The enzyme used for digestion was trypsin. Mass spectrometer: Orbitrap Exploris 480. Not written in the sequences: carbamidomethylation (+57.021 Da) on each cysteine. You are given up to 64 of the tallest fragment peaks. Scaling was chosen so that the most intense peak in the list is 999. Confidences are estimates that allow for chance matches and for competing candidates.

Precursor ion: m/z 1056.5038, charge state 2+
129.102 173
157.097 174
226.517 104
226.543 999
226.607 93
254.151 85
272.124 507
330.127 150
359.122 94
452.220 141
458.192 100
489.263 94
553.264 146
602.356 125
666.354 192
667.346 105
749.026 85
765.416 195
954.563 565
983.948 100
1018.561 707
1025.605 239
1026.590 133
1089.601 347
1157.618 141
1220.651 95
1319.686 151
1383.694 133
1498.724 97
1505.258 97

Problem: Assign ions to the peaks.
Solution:
452.22 → y4
553.26 → y5 +T
666.35 → y6 +L
765.42 → y7 +V
1018.56 → y10 +PGV
1089.60 → y11 +A
1220.65 → y12 +M
1383.69 → y13 +Y
1498.72 → y14 +D
157.10 → b2 +GV
272.12 → b3 +D
489.26 → y5-CH4SO
954.56 → y10-CH4SO
1025.61 → y11-CH4SO
129.10 → a2
254.15 → internal PGV
330.13 → internal DVD
359.12 → internal DQD

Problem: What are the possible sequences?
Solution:
* GVDVDQDYMAPGVVLTSAM[+15.9949]K (almost certain)

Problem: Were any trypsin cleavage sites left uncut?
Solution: None present.

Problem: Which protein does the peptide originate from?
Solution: Membrane protein (JM64_07620, A0A172T4E5, Fervidobacterium pennivorans), residues 259 to 278 (other genes whose proteins hold it: 2).

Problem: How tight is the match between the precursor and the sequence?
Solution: The mass error is +0.7 ppm, as the calculated m/z is 1056.5030.

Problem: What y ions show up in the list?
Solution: y4, y5, y6, y7, y10, y11, y12, y13 and y14.